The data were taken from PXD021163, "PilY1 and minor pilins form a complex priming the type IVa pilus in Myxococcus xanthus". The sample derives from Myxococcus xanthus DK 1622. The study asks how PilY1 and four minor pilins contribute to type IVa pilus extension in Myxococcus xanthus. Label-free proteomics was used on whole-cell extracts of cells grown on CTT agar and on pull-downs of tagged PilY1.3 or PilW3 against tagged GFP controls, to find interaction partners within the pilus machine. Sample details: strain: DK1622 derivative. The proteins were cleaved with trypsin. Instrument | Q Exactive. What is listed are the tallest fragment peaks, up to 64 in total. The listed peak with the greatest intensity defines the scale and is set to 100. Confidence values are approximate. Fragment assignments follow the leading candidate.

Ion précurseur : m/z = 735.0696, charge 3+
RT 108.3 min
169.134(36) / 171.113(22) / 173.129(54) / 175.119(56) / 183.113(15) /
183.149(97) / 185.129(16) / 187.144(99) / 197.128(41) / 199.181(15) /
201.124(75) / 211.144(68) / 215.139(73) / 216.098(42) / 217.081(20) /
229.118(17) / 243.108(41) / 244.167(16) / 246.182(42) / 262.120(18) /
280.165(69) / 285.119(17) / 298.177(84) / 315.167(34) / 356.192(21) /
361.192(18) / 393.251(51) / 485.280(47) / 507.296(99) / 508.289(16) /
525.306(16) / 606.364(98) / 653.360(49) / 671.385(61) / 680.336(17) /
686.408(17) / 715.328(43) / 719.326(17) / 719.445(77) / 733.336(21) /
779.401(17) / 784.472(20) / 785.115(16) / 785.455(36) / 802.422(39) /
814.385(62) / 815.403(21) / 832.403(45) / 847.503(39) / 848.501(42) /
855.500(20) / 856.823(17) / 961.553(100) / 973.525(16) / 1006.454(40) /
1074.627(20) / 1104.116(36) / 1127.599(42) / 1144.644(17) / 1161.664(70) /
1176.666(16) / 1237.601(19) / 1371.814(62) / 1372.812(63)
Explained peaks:
  246.182 y2 +VK
  393.251 y3 +F
  197.128 y3++
  507.296 y4 +N
  606.364 y5 +V
  719.445 y6 +L
  847.503 y7 +Q
  961.553 y8 +N
  1074.627 y9 +L
  1161.664 y10 +S
  1371.814 y12 +PL
  686.408 y12++
  215.139 b2 +LT
  733.336 b7
  832.403 b8 +V
  1144.644 y10-NH3
  715.328 b7-H2O
  814.385 b8-H2O
  187.144 a2
  173.129 int. LS-CO
  183.113 int. LS-H2O
  183.149 int. PL-CO
  201.124 int. LS
  211.144 int. PL
  216.098 int. SQ
  217.081 int. SE
  243.108 int. NQ
  262.120 int. NF
  280.165 int. PLS-H2O
  298.177 int. PLS
  315.167 int. QSV
  356.192 int. LNQ
  525.306 int. PLSLN
  653.360 int. PLSLNQ
  848.501 y7 M+1
  1372.812 y12 M+1
Sequences that fit:
* LTSESQSVPLSLNQLVNFVK (prob. 99%)
Chemical formula: C98H163N25O32 | Mass error: -1.2 ppm | Share of listed intensity explained: 72% | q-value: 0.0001 | From protein: Late embryogenesis abundant-like protein (MXAN_6829, Q1CXC7) | Location: 237-256 | Observed mass: 2202.187 Da | Order taken from the database: L1-T2, S3-S7, P9-L10, V19-K20